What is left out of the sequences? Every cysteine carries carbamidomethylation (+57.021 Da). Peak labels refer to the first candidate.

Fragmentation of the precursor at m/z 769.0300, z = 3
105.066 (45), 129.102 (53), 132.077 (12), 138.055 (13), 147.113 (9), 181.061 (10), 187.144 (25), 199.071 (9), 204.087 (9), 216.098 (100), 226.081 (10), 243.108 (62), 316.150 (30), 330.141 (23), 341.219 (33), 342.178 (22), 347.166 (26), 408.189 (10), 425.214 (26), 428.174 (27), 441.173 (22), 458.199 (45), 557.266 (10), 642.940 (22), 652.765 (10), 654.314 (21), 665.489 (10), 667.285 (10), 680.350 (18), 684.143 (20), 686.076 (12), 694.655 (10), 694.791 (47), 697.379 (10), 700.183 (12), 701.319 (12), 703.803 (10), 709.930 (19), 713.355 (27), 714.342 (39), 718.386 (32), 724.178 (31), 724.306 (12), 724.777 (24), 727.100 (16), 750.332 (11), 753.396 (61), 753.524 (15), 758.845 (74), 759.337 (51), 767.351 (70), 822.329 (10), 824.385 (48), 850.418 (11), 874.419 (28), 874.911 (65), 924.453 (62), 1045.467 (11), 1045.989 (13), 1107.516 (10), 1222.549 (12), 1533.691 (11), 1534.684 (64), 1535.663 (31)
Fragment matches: {"y1": 147.113, "y6": 713.355, "y7": 850.418, "y9": 1107.516, "y10": 1222.549, "y13": 1534.684, "y14++": 824.385, "y15++": 874.911, "y16++": 924.453, "b2": 216.098, "b3": 330.141, "b4": 458.199, "b5": 557.266, "y1-H2O": 129.102, "y11-NH3++": 667.285, "y13-H2O++": 758.845, "y13-NH3++": 759.337, "b2-NH3": 199.071, "b4-NH3": 441.173, "b7-H2O": 753.396, "QN internal": 243.108, "NQV internal": 342.178, "PSQD internal": 428.174}
Proposed sequence: SQNQVTIPSQDQEHGHKEN[Deamidated]K (confidence 0.98)
Mods: deamidation on N19
Elemental formula: C94H149N31O37
Precursor error: -2.1 ppm
Share of listed intensity explained: 51%
Protein match: Semenogelin-2 (SEMG2, Q02383)
Taxon: Homo sapiens
Neutral mass: 2304.068 Da
Residues the ladder does not order: S1-Q2, P8-Q10, Q12-E13, G15-N19

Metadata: The material is from Homo sapiens. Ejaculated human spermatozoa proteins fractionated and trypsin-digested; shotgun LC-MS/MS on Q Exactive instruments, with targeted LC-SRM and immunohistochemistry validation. Recorded for this sample: material: ejaculated spermatozoa. The proteins were cleaved with trypsin. Fragmented by HCD.